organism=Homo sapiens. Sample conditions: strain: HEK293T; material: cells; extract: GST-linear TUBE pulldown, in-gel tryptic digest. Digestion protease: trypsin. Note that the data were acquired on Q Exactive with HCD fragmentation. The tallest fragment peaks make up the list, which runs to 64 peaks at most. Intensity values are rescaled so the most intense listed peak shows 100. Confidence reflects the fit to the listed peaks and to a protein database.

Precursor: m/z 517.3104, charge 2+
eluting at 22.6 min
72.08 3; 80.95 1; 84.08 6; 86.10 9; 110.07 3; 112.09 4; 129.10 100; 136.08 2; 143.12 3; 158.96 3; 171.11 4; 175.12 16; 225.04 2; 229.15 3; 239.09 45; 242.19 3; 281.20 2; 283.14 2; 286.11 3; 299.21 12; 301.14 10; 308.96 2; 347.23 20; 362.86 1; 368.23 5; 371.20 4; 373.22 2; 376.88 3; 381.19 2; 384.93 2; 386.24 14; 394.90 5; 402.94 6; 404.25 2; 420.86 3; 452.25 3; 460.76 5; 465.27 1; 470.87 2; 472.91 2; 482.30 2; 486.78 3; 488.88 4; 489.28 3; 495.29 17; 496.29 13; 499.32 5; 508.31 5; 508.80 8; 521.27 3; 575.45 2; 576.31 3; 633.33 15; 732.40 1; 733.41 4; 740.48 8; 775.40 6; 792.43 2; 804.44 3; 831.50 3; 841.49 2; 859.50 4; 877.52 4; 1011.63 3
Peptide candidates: unknown
Neutral mass: 1032.606 Da